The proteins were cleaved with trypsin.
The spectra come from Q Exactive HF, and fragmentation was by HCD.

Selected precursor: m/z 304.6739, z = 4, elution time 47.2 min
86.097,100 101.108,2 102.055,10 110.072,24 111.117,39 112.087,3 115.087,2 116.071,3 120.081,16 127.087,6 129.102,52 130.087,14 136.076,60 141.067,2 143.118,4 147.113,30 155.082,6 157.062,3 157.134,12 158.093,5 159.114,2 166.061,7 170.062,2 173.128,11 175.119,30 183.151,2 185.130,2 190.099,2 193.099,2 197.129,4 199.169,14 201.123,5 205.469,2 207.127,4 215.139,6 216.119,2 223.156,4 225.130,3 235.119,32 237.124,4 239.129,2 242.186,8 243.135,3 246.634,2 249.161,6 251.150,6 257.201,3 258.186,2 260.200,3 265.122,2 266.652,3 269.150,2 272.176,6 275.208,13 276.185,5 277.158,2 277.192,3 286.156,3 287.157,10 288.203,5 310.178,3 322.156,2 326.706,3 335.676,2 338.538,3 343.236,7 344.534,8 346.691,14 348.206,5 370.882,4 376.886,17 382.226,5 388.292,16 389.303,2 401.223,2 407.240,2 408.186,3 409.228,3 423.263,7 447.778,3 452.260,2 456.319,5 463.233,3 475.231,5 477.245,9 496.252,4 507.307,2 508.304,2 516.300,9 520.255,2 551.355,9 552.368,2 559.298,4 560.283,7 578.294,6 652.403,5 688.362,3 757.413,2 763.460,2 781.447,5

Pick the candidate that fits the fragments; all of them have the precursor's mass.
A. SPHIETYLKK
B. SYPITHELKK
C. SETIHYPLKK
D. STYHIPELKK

Final answer: A, SPHIETYLKK.

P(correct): 99%
Interpreted peaks: imm(L/I) 86.097, imm(K) 101.108, imm(E) 102.055, imm(H) 110.072, y1-H2O+ 129.102, y1-NH3+ 130.087, imm(Y) 136.076, y1+ 147.113, y2-NH3+ 258.186, y2+ 275.208, y4++ 276.185, b3+ 322.156, y5++ 326.706, y8+++ 344.534, internal PHI 348.206, y9+++ 376.886, y6-H2O++ 382.226, y3+ 388.292, internal PHIE 477.245, y8++ 516.300, y4+ 551.355, internal PHIET 578.294, y5+ 652.403, y6+ 781.447